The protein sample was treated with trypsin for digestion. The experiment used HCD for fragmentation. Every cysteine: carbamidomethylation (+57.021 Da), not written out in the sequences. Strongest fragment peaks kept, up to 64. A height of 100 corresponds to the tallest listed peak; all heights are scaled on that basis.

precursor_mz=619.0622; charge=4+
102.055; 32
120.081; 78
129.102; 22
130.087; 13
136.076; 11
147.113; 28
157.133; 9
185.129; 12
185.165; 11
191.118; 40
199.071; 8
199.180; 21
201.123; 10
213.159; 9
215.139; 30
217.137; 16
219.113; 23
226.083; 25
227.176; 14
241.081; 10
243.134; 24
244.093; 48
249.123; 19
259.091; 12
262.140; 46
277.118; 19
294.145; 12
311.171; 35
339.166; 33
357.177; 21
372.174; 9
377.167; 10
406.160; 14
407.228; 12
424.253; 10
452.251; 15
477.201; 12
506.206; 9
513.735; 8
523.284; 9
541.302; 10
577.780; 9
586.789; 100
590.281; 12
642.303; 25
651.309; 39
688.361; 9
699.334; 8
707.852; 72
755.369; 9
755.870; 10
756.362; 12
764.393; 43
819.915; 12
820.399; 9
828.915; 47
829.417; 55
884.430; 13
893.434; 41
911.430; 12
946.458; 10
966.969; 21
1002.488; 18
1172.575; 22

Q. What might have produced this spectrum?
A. ENIIAFEEIIEPYRLHEDDK, 0.99

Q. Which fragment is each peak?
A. 102.055 [a1]; 120.081 [immonium F]; 129.102 [y1-H2O]; 130.087 [y1-NH3]; 136.076 [immonium Y]; 147.113 [y1]; 157.133 [int IA-CO]; 185.129 [int IA]; 191.118 [int AF-CO]; 199.180 [int II-CO]; 215.139 [int EI-CO]; 219.113 [int AF]; 226.083 [b2-H2O]; 227.176 [int II]; 241.081 [int EE-H2O]; 243.134 [int EI]; 244.093 [b2]; 249.123 [int FE-CO]; 259.091 [int EE]; 262.140 [y2]; 277.118 [int FE]; 339.166 [b3-H2O]; 357.177 [b3]; 372.174 [int EEI]; 377.167 [y3]; 406.160 [int FEE]; 452.251 [b4-H2O]; 477.201 [int AFEE]; 506.206 [y4]; 523.284 [b5-H2O]; 541.302 [b5]; 577.780 [y9-H2O++]; 586.789 [y9++]; 642.303 [y10-H2O++]; 651.309 [y10++]; 688.361 [b6]; 699.334 [y11-NH3++]; 707.852 [y11++]; 764.393 [y12++]; 819.915 [y13-H2O++]; 820.399 [y13-NH3++]; 828.915 [y13++]; 829.417 [y13++ 13C]; 884.430 [y14-H2O++]; 893.434 [y14++]; 946.458 [b8]; 966.969 [y15++]; 1002.488 [y16++]; 1172.575 [y9]

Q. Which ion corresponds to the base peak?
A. m/z 586.789 corresponds to y9++, i.e. the last 9 residues (PYRLHEDDK), charge 2+.

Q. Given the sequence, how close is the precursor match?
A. Theory gives m/z 619.0616; the error is then +1.0 ppm.

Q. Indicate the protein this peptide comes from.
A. Solute carrier family 12 member 2 (SLC12A2, P55011), residues 1099 to 1118.